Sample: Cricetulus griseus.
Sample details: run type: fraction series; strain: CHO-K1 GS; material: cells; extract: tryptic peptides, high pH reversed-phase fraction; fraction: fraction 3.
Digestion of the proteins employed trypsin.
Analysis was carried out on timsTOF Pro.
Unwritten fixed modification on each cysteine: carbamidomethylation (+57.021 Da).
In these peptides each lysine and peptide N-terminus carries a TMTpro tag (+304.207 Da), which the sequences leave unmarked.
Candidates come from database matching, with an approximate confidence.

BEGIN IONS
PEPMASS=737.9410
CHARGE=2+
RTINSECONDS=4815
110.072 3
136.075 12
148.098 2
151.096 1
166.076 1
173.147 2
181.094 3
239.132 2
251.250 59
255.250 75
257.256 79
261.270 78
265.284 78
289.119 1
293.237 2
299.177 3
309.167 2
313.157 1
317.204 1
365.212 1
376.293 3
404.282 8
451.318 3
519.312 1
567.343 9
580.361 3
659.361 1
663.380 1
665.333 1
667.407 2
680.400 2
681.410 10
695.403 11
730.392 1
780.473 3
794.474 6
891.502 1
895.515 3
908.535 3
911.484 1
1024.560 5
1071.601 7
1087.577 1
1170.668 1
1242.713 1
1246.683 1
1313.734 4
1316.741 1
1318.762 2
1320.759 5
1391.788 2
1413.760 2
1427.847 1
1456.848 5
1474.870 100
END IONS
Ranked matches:
* VYQVTEK (90%)
Modified residues: only the fixed ones
Elemental formula: C55[13C]14H113N11[15N]4O19
Explained intensity: 30%
Cleavages seen: 6 of 6
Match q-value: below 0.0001
Neutral mass: 1473.867 Da
Residues whose order the peaks leave open: none
Fragment assignments:
136.08 → imm Y
404.28 → b1
451.32 → y1
567.34 → b2
580.36 → y2
667.41 → a3
681.41 → y3
695.40 → b3
780.47 → y4
794.47 → b4
891.50 → y5-17
895.52 → b5
908.54 → y5
1024.56 → b6
1071.60 → y6
1474.87 → precursor